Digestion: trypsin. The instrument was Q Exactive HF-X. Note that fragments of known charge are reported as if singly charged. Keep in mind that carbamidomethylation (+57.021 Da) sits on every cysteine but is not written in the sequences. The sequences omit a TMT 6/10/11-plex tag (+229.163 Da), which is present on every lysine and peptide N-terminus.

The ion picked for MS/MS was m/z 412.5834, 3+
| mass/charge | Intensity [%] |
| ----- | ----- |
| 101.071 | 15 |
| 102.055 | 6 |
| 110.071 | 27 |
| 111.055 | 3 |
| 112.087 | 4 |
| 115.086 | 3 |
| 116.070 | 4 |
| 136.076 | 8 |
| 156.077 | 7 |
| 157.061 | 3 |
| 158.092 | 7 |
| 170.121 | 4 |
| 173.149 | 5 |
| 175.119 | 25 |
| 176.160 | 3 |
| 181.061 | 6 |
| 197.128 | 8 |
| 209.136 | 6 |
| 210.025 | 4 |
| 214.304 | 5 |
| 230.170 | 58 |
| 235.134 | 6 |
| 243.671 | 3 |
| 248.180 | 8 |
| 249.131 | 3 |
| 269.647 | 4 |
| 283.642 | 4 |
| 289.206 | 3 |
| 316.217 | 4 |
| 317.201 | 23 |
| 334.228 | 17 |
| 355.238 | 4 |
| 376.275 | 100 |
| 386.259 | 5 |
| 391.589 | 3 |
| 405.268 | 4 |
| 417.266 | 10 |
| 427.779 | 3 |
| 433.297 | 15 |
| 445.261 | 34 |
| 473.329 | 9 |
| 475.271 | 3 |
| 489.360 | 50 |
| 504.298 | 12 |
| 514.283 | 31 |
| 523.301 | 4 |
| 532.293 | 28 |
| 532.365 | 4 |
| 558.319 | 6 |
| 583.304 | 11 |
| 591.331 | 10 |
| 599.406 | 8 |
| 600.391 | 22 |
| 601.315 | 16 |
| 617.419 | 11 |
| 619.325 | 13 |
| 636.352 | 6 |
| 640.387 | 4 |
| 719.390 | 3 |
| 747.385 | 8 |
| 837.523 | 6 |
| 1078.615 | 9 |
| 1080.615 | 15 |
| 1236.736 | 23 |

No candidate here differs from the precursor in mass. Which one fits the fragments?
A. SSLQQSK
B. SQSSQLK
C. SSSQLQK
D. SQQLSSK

Which one? B, SQSSQLK. Ion types: b and y; matched: 2 for A, 8 for B, 4 for C and 3 for D.

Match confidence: firm
Explained peaks:
- y(1), 376.275
- y(2), 489.360
- y(3), 617.419
- b(1), 317.201
- b(2), 445.261
- b(3), 532.293
- b(4), 619.325
- b(5), 747.385
- y(3)-H2O, 599.406
- y(3)-NH3, 600.391
- b(3)-H2O, 514.283
- b(4)-H2O, 601.315
- a(1), 289.206
- a(2), 417.266
- a(3), 504.298
- a(4), 591.331
- a(5), 719.390
- imm Q, 101.071
- whole tag, 230.170